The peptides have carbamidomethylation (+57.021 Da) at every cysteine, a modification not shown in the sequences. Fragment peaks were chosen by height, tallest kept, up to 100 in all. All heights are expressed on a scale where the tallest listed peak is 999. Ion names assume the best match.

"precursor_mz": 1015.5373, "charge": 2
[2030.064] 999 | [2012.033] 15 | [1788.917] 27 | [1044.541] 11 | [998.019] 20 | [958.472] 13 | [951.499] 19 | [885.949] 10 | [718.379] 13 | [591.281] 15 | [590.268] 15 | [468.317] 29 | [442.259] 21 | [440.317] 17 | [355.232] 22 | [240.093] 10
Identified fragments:
355.232 b4
468.317 b5
590.268 y5
718.379 y6
885.949 y16-H2O²⁺
951.499 y17²⁺
1788.917 y16
2030.064 prec
Best match: GALLLSSGELEELKAENEK (0.90)
Modifications: none | Formula: C87H148N22O33 | Calculated mass: 2029.0579 Da | Precursor error: +1.0 ppm | Explained intensity: 90% | Cleavages seen: 6 of 18 | Species: Mus musculus

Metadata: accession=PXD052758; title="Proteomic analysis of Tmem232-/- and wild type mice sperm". Species: Mus musculus. Sample conditions: material: sperm from caudal epididymis; time: 8 weeks old; multiplexed genotypes: Tmem232 knockout and wild type. The protease used was trypsin. The peptides were measured on timsTOF Pro. Peaks come from MaxQuant's processed lists, in which most multiply charged fragments are given as 1+.